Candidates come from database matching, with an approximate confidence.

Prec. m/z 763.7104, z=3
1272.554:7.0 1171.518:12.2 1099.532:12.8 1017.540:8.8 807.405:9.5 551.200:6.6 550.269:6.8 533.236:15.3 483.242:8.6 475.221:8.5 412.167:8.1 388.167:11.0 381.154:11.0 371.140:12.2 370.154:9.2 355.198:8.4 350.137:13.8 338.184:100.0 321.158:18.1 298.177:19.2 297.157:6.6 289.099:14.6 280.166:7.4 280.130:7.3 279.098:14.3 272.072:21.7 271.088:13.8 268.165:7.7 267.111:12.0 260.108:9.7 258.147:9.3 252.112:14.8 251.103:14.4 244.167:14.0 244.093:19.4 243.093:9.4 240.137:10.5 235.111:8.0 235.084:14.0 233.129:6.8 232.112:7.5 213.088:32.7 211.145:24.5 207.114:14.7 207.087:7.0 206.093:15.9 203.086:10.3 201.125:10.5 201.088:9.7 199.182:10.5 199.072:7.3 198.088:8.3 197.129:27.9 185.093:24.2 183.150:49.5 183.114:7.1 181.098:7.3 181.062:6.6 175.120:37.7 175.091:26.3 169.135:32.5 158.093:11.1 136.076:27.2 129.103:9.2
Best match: MAGDAGLNHEYLPISGLPDYR
Match probability: 0.90
Modifications: none; Explained intensity: 39%; Species: Mytilus galloprovincialis; Residues whose order the peaks leave open: M1-A2, D4-L12, P13-I14, S15-L17, P18-D19
Peak assignments: 136.08 [immonium Y], 158.09 [y1-NH3], 175.09 [a2], 175.12 [y1], 203.09 [b2], 232.11 [a3], 240.14 [internal ISG-H2O], 244.09 [internal AGD], 258.15 [internal ISG], 260.11 [b3], 268.17 [internal GLP], 280.17 [internal PIS-H2O], 298.18 [internal PIS], 321.16 [y2-NH3], 338.18 [y2], 355.20 [internal PISG], 381.15 [internal NHE], 533.24 [y4-NH3], 550.27 [y4], 807.41 [y7], 1017.54 [y9]

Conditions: The origin of the sample is Mytilus galloprovincialis. Conditions of this sample: material: digestive gland. The protease here was trypsin. Which instrument? LTQ Orbitrap Velos.